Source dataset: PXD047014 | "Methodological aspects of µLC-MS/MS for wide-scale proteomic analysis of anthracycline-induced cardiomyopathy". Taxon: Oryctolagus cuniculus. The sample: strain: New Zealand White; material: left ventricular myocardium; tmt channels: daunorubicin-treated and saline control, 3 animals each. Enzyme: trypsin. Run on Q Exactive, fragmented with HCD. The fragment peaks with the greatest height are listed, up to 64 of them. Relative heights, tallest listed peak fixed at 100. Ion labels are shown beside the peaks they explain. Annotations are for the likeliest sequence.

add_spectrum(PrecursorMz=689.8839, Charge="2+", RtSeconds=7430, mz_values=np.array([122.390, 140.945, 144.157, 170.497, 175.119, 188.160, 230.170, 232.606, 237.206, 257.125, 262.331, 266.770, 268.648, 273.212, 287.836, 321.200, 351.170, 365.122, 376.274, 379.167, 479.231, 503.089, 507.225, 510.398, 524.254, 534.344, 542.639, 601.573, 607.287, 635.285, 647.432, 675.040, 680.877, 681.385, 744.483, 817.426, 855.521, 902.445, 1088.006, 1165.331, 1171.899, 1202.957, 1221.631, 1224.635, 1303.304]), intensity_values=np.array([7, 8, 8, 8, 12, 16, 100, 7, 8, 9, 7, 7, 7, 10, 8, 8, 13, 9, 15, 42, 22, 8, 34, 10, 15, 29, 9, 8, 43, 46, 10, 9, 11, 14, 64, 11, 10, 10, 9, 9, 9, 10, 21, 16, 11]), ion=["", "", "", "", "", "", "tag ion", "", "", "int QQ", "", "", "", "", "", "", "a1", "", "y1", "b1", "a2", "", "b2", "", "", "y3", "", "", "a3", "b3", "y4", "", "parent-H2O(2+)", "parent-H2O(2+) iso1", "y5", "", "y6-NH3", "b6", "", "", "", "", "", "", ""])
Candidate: (tmt)-C(mmts)QQPIGTK(tmt) - secure
Modifications: a TMT 6/10/11-plex tag on the N-terminus, methylthio (MMTS) blocking on C1 and a TMT 6/10/11-plex tag on K8
Theoretical neutral mass: 1377.7514 Da
Precursor error: +1.3 ppm
Share of listed intensity explained: 62%
Protein's organism: Oryctolagus cuniculus
Measured neutral mass: 1377.753 Da